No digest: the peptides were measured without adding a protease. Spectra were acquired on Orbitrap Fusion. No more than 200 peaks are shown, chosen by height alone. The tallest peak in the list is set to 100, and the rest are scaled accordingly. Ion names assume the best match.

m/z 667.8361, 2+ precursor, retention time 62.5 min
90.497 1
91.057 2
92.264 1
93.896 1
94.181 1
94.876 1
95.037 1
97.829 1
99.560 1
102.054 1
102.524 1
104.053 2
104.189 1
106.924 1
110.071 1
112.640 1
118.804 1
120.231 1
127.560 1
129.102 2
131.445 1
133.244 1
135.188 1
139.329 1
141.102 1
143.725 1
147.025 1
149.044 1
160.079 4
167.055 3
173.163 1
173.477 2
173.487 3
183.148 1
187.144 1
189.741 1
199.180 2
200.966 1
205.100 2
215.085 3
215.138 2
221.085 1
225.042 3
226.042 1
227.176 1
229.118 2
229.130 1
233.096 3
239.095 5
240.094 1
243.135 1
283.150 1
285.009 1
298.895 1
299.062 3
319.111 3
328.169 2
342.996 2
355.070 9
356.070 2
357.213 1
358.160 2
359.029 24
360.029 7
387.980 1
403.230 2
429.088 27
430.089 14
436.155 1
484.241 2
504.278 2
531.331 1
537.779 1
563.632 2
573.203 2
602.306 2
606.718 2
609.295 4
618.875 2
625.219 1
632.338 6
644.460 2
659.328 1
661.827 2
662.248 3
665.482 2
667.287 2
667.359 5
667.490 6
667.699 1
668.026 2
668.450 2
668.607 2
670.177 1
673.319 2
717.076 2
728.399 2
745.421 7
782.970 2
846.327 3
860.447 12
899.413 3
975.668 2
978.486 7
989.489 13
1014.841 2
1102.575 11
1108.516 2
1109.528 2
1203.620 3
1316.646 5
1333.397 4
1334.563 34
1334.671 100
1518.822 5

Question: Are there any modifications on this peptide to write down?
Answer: No modifications to list.

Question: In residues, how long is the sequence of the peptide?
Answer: Number of residues: 11.

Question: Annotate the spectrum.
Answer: 403.23 is y3, 504.28 is y4, 632.34 is y5, 745.42 is y6, 860.45 is y7, 989.49 is y8, 1102.58 is y9, 1203.62 is y10, 233.10 is b2, 609.30 is b10++, 229.12 is y2-H2O, 728.40 is y6-NH3, 215.09 is b2-H2O, 328.17 is b3-H2O, 205.10 is a2, 358.16 is int(LED), 102.05 is Imm-E, 104.05 is Imm-M

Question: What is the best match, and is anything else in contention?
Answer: MTLEDIQTREV (prob. 99%)

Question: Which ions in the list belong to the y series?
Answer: y3, y4, y5, y6, y7, y8, y9 and y10.